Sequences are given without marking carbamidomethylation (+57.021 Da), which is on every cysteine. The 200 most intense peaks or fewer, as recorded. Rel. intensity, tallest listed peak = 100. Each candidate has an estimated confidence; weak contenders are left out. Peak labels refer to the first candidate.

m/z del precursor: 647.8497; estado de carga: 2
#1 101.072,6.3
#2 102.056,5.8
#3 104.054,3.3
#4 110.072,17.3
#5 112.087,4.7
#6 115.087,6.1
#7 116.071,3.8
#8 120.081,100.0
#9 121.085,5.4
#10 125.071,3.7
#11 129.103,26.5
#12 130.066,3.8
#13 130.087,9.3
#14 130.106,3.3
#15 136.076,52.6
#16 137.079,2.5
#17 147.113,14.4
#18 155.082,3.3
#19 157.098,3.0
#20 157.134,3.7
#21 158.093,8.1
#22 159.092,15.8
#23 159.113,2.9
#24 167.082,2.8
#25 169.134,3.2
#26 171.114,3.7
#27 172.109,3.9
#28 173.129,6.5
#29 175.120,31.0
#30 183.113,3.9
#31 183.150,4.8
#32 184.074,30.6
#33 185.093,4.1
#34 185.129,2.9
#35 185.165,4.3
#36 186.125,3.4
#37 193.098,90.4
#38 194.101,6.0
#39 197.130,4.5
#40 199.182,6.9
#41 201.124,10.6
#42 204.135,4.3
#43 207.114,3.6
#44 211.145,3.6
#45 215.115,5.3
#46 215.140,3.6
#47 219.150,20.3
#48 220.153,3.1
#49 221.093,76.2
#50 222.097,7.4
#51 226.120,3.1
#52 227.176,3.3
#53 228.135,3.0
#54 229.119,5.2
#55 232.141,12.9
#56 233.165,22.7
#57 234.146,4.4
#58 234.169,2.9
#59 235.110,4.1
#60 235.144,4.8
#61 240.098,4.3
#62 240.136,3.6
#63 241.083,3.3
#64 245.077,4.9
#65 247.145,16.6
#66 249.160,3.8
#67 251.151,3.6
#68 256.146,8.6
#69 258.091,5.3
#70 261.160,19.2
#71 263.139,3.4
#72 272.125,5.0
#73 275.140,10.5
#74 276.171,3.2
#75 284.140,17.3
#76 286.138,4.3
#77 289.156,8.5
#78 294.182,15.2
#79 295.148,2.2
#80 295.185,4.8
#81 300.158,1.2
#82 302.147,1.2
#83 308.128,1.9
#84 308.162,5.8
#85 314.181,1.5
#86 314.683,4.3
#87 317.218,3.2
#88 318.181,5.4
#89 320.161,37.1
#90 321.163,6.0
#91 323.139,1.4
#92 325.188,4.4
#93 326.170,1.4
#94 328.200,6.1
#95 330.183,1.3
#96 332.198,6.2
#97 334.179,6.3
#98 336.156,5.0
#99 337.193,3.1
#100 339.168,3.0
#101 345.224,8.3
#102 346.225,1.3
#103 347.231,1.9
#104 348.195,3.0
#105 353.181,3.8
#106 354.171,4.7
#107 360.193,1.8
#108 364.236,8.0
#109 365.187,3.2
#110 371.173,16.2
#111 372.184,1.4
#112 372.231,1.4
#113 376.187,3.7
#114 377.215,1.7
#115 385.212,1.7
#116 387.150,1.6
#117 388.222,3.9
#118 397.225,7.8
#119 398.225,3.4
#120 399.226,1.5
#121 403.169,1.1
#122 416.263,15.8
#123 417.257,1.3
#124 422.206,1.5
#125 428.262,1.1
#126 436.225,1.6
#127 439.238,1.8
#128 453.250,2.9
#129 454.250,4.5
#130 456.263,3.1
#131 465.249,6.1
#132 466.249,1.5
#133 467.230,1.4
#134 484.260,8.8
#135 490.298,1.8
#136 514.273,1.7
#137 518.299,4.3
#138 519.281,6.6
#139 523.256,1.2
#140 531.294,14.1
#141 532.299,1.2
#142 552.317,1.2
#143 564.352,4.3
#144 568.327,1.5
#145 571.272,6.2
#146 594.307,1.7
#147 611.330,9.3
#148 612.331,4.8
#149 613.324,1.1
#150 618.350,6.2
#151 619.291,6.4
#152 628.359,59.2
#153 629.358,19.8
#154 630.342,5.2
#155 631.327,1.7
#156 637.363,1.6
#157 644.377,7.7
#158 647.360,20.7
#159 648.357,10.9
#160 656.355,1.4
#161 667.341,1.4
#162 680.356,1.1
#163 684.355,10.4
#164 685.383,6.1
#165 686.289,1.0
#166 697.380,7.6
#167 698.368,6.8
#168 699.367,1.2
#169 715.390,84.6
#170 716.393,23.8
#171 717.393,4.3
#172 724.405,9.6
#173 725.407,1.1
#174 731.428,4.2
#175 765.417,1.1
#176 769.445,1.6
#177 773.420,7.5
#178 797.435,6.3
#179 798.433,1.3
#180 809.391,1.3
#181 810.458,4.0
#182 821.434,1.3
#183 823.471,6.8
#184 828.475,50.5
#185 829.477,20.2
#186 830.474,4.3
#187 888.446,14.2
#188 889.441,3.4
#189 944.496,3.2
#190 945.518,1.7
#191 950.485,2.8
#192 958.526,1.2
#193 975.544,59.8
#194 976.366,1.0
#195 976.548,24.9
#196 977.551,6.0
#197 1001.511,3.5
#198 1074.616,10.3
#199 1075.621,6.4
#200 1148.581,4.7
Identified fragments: {"175.12": "y1", "232.14": "y2", "345.22": "y3", "628.36": "y5", "314.68": "y5^2+", "715.39": "y6", "828.48": "y7", "975.54": "y8", "1074.62": "y9", "221.09": "b2", "320.16": "b3", "467.23": "b4", "667.34": "b6", "950.49": "b8", "158.09": "y1-NH3", "215.12": "y2-NH3", "328.20": "y3-NH3", "611.33": "y5-NH3", "697.38": "y6-H2O", "698.37": "y6-NH3", "810.46": "y7-H2O", "958.53": "y8-NH3", "302.15": "b3-H2O", "193.10": "a2", "439.24": "a4", "157.10": "int SP-CO", "167.08": "int SP-H2O", "171.11": "int LG", "173.13": "int LS-CO", "183.11": "int LS-H2O", "185.09": "int SP", "201.12": "int LS", "219.15": "int VF-CO", "233.17": "int FL-CO", "235.14": "int YV-CO", "247.15": "int VF", "256.15": "int PW-CO", "261.16": "int FL", "263.14": "int YV", "284.14": "int PW", "330.18": "int FLS-H2O", "348.20": "int FLS", "371.17": "int SPW", "397.23": "int PWL", "484.26": "int LSPW", "112.09": "imm(R-NH3)", "120.08": "imm(F)", "136.08": "imm(Y)", "159.09": "imm(W)", "121.09": "imm(F) iso1", "137.08": "imm(Y) iso1", "194.10": "a2 iso1", "220.15": "int VF-CO iso1", "222.10": "b2 iso1", "234.17": "int FL-CO iso1", "321.16": "b3 iso1", "346.23": "y3 iso1", "398.23": "int PWL iso1", "399.23": "int PWL iso2", "612.33": "y5-NH3 iso1", "629.36": "y5 iso1", "699.37": "y6-NH3 iso1", "716.39": "y6 iso1", "717.39": "y6 iso2", "829.48": "y7 iso1", "830.47": "y7 iso2", "976.55": "y8 iso1", "977.55": "y8 iso2", "1075.62": "y9 iso1"}
Peptide call: GYVFLSPWLGR [0.99]
Mods: none
Elemental formula: C64H91N15O14
Theoretical neutral mass: 1293.6870 Da
Matched intensity: 64%
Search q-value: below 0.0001
Source protein: Uncharacterized protein (NCU05010, Q7RWC8)
Taxon: Neurospora crassa
Observed mass: 1293.685 Da

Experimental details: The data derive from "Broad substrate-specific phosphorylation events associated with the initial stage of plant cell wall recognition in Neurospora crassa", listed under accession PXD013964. Sampled organism(s): Neurospora crassa. Protein cleavage by trypsin. The spectra were recorded on Q Exactive.